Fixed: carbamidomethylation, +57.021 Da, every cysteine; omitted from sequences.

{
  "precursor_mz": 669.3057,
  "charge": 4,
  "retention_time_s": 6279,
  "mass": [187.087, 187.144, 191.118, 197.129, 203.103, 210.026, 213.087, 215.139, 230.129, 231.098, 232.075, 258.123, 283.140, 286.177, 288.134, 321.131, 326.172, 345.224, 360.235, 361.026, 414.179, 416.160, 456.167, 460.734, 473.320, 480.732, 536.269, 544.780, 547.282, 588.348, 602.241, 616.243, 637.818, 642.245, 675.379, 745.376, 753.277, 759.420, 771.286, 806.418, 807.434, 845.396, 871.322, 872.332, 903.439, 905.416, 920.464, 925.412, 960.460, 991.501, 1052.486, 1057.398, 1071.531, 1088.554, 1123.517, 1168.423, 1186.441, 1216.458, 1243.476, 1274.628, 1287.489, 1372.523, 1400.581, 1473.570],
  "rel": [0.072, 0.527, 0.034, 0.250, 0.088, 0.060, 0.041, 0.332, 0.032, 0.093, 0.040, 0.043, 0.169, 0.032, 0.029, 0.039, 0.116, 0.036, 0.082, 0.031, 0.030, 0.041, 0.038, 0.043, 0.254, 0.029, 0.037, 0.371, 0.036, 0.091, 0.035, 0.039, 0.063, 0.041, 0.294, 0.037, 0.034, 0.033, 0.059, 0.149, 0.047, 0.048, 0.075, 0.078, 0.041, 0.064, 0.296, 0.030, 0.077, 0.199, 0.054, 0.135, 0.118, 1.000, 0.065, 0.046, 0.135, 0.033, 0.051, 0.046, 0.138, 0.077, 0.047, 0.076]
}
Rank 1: ITEWSAHCPSCAWPANMSDIGRK, very strong
PTMs: only the fixed ones | Monoisotopic mass: 2673.1886 Da | Error: +1.9 ppm | Matched intensity: 75% | Cleavages seen: 12 of 22 | Protein match: Treble clef zinc finger domain-containing protein (LtaPh_1803400, A0A640KEX0)
Ions assigned: 187.144 [a2], 197.129 [b2-H2O], 203.103 [TE-CO internal], 213.087 [TE-H2O internal], 215.139 [b2], 230.129 [AW-CO internal], 231.098 [TE internal], 232.075 [CA internal], 258.123 [AW internal], 283.140 [PAN internal], 326.172 [b3-H2O], 360.235 [y3], 414.179 [PANM internal], 416.160 [PSCA internal], 456.167 [SAHC internal], 460.734 [y8++], 473.320 [y4], 536.269 [y10-NH3++], 544.780 [y10++], 588.348 [y5], 602.241 [PSCAW internal], 616.243 [PANMSD internal], 637.818 [y11++], 675.379 [y6], 806.418 [y7], 845.396 [y15++], 903.439 [y8-NH3], 920.464 [y8], 925.412 [y16++], 991.501 [y9], 1071.531 [y10-NH3], 1088.554 [y10], 1274.628 [y11], 1400.581 [b12]

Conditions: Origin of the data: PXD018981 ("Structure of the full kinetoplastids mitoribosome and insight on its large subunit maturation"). Species in the dataset: Leishmania tarentolae and Trypanosoma cruzi cruzi. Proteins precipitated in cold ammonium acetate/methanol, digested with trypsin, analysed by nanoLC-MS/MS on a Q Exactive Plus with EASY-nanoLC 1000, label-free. The digestion used trypsin. Fragmentation | HCD.